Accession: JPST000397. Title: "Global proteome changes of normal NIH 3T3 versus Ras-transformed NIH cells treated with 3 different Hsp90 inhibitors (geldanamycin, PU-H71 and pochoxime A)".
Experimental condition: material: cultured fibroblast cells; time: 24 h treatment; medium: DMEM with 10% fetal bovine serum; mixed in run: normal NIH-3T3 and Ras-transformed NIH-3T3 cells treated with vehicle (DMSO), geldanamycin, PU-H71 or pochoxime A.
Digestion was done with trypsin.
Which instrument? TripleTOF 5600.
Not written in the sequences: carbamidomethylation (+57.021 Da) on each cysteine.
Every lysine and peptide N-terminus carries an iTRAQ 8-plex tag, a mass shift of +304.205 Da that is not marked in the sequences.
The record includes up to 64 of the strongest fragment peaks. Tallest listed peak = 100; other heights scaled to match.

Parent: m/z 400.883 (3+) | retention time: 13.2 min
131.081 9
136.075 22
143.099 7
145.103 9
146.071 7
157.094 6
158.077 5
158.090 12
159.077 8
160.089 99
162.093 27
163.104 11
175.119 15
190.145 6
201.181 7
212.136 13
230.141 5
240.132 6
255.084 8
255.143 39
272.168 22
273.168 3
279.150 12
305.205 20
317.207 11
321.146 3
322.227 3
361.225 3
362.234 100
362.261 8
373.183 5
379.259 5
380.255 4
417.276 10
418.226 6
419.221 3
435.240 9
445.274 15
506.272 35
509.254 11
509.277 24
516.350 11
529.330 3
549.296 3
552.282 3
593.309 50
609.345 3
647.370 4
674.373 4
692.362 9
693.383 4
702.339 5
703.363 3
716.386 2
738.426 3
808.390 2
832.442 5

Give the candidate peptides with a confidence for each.
GM[Oxidation]VSAYPR - 0.99

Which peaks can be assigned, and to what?
175.119,y1+
272.168,y2+
435.240,y3+
506.272,y4+
593.309,y5+
692.362,y6+
362.234,b1+
509.277,b2+
158.090,y1-NH3+
255.143,y2-NH3+
674.373,y6-H2O+
445.274,b2-CH4SO+
131.081,internal-SA-CO
159.077,internal-SA
136.075,immonium Y